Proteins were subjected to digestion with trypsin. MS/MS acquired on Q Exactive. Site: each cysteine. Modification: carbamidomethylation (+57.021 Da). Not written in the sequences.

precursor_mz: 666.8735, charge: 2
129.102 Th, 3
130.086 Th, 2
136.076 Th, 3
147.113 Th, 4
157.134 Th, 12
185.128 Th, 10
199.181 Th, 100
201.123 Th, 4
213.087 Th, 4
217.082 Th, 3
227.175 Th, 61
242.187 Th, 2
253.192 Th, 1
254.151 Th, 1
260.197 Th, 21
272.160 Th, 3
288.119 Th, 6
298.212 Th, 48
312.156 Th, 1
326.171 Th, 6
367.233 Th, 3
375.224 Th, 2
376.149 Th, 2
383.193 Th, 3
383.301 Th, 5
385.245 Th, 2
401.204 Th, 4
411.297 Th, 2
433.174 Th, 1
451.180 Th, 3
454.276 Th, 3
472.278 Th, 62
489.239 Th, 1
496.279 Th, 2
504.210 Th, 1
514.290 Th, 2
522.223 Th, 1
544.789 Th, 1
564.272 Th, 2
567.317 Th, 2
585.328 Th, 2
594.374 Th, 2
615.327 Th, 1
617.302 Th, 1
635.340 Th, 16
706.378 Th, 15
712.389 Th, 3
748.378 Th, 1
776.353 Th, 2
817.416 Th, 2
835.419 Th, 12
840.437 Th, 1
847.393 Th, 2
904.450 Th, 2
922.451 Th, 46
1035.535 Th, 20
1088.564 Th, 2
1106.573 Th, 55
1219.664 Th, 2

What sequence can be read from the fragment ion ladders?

The precursor ion (m/z 666.8735, charge 2+) has a neutral mass of 1331.732 Da.

Reading the y ions from the C-terminus, with water plus a proton (19.018) as the start:
y1 147.113: +128.095 = K
y2 260.197: +113.084 = L/I
y3 375.224: +115.027 = D
y4 472.278: +97.054 = P
y5 635.340: +163.062 = Y
y6 706.378: +71.038 = A
y7 835.419: +129.041 = E
y8 922.451: +87.032 = S
y9 1035.535: +113.084 = L/I
y10 1106.573: +71.038 = A
y11 1219.664: +113.091 = L/I
Subtracting the last y ion from MH+: 113.08 = L/I

b fragments, read from the N-terminus, starting with one proton (1.007):
b2 227.175: +226.168 = perhaps L/I + L/I
b3 298.212: +71.037 = A
b4 411.297: +113.085 = L/I

Spectrum assigned to LIALSEAYPDLK (calc. 1331.734 Da). Caveat: nothing in these steps tells L from I.

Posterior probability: 0.99
Peaks accounted for: 199.181 (a2), 472.278 (y4), 227.175 (b2), 1106.573 (y10), 298.212 (b3), 922.451 (y8), 260.197 (y2), 1035.535 (y9), 635.340 (y5), 706.378 (y6), 157.134 (int IA-CO), 835.419 (y7), 185.128 (int IA), 288.119 (int SEA), 326.171 (int PDL), 383.301 (a4), 213.087 (int PD), 201.123 (int LS), 147.113 (y1), 401.204 (int ALSE), 451.180 (int SEAY), 217.082 (int SE), 272.160 (int ALS), 129.102 (y1-H2O), 136.076 (immonium Y), 385.245 (int IALS), 1088.564 (y10-H2O), 376.149 (int YPD), 411.297 (b4), 904.450 (y8-H2O), 1219.664 (y11), 817.416 (y7-H2O), 375.224 (y3), 242.187 (y2-H2O), 130.086 (y1-NH3), 544.789 (y10-H2O²⁺), 254.151 (int ALS-H2O)